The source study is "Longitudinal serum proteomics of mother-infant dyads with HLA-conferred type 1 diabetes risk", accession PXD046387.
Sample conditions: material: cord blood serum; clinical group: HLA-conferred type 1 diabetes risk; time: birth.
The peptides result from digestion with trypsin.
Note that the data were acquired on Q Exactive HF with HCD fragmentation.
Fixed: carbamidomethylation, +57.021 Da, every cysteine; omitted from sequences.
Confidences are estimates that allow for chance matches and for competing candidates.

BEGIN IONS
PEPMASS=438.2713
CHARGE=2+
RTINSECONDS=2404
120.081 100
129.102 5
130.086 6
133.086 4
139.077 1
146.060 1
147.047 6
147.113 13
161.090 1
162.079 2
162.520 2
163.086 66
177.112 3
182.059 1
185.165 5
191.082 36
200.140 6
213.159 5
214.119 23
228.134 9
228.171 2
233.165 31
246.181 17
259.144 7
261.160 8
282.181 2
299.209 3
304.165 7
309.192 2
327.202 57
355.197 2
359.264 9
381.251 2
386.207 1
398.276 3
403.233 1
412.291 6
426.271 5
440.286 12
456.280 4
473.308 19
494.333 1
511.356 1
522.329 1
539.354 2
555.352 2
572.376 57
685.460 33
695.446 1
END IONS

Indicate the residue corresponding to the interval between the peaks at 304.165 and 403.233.
The gap amounts to 99.068; the matching residue is valine (V) at residue mass 99.068.

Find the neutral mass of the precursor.
874.528 Da, obtained as 2 × (m/z − 1.00728).

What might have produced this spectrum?
(carb)-FLVNLVK
Conf.: 90%

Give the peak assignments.
120.081 Imm-F
129.102 y1-H2O
130.086 y1-NH3
147.113 y1
163.086 a1
185.165 internal LV-CO
191.082 b1
200.140 internal NL-CO
213.159 internal LV
214.119 internal VN
228.134 internal NL
228.171 y2-H2O
246.181 y2
304.165 b2
327.202 internal LVN
359.264 y3
403.233 b3
426.271 internal VNLV
440.286 internal LVNL
456.280 y4-NH3
473.308 y4
555.352 y5-NH3
572.376 y5
685.460 y6

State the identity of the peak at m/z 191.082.
Ion: b1. m/z: 191.082. Corresponds to the first residue (F), charge 1+.

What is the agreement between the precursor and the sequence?
The calculated m/z equals 438.2711; accordingly, the error equals +0.5 ppm.

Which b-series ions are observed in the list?
b1, b2 and b3.